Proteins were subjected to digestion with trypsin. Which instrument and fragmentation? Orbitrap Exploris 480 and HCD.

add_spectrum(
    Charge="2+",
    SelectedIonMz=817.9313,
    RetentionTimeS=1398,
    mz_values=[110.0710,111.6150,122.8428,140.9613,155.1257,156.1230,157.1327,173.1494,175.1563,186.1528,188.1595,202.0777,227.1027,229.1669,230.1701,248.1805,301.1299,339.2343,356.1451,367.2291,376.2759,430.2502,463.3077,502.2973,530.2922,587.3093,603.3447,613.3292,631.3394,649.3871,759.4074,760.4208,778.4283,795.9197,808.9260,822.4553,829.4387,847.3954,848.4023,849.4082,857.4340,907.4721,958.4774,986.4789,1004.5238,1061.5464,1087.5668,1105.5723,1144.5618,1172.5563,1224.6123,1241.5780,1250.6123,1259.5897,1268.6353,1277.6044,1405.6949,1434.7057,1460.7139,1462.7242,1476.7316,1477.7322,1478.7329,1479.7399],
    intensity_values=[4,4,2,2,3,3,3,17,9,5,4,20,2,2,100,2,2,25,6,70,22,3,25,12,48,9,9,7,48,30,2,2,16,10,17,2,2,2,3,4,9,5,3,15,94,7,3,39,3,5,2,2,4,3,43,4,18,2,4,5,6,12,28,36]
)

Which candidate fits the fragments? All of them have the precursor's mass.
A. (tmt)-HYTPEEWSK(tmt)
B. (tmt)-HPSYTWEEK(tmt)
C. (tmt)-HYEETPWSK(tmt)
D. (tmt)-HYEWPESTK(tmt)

(tmt)-HYTPEEWSK(tmt), choice A. b and y ions matched: 15 for A, 4 for B, 10 for C and 6 for D.

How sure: 99%
Ions assigned:
- 376.2759: y1
- 463.3077: y2
- 649.3871: y3
- 778.4283: y4
- 907.4721: y5
- 1004.5238: y6
- 1105.5723: y7
- 1268.6353: y8
- 367.2291: b1
- 530.2922: b2
- 631.3394: b3
- 857.4340: b5
- 986.4789: b6
- 1172.5563: b7
- 1259.5897: b8
- 760.4208: y4-H2O
- 1087.5668: y7-H2O
- 613.3292: b3-H2O
- 1241.5780: b8-H2O
- 339.2343: a1
- 502.2973: a2
- 603.3447: a3
- 829.4387: a5
- 958.4774: a6
- 1144.5618: a7
- 808.9260: prec-H2O 2+
- 227.1027: int PE
- 356.1451: int PEE
- 110.0710: imm(H)
- 230.1701: intact tag